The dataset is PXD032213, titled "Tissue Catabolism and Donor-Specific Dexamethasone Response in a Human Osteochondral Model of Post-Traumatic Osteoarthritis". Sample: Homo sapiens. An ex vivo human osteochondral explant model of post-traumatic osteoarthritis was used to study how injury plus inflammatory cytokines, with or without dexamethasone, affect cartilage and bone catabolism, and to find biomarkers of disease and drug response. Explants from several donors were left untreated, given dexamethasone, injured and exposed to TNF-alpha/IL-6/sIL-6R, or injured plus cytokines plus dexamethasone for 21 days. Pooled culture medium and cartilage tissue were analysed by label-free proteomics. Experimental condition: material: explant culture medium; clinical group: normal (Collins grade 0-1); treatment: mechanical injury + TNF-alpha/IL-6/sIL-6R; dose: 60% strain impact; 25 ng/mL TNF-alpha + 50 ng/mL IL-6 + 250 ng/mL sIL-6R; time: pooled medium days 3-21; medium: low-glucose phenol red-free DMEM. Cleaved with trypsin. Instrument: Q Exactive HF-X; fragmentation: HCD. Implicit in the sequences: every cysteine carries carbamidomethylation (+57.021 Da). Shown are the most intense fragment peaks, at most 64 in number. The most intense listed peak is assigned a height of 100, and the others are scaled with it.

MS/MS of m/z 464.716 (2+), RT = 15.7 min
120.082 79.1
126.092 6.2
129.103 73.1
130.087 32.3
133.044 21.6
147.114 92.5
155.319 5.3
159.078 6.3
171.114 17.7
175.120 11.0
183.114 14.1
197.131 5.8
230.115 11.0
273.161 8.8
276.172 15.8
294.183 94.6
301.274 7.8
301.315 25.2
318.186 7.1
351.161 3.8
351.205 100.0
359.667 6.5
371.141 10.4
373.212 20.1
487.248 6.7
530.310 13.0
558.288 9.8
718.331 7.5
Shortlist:
- [-17.0265]-QVCANPEK	almost certain
Mods: cyclisation to pyroglutamate on the N-terminus; Explained intensity: 41%; Cleavages seen: 5 of 7; Protein: C-C motif chemokine 5 (CCL5, P13501); Residues: 71-78; Neutral mass: 927.417 Da; Residues whose order the peaks leave open: Q1-V2, P6-E7
Annotated peaks:
129.10,y1-H2O
130.09,y1-NH3
133.04,imm C(cam)
147.11,y1
183.11,a2
359.67,y6²⁺
371.14,b3
373.21,y3
487.25,y4
558.29,y5
718.33,y6